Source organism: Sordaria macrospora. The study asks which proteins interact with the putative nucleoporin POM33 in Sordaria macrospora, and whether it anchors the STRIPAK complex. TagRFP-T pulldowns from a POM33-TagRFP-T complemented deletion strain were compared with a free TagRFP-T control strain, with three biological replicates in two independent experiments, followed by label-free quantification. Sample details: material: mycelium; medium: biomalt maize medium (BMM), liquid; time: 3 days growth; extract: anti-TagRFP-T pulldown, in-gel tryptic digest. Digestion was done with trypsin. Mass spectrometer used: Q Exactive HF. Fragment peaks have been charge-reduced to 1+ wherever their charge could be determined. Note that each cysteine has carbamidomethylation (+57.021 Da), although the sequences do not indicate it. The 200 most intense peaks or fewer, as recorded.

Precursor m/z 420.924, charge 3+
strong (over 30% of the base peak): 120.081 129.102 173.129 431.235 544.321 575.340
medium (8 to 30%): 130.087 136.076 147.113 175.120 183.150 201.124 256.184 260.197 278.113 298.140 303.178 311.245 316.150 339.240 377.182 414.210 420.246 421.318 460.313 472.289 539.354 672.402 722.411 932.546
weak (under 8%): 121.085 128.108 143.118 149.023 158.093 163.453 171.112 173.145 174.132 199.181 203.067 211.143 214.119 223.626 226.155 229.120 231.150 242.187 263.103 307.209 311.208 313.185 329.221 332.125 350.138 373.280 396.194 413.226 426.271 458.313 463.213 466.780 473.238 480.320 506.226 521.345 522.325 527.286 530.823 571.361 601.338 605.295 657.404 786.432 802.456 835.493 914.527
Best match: SLKPLFDSLIK (high, 99%)
PTMs: none | Molecular formula: C60H101N13O16 | Calculated mass: 1259.7489 Da | Explained intensity: 62% | Protein's organism: Sordaria macrospora | Measured neutral mass: 1259.750 Da
Peak assignments: a2 173.129, imm. F 120.081, y1-H2O 129.102, y5 575.340, y2 260.197, y1 147.113, b5 539.354, y4 460.313, internal-DSL-H2O 298.140, y8 932.546, b2 201.124, internal-DSL 316.150, y6 722.411, y1-NH3 130.087, internal-PL-CO 183.150, internal-LKP 339.240, y9^2 530.823, internal-PL 211.143, b4 426.271, a2 isotope 174.132, y8^2 466.780, y2-H2O 242.187, y3 373.280, internal-PLFD 473.238, b5-H2O 521.345, b3 329.221, y7 835.493, b3-H2O 311.208, internal-DS 203.067, internal-KP 226.155, b5-NH3 522.325, internal-FD 263.103, y8-H2O 914.527, imm. F isotope 121.085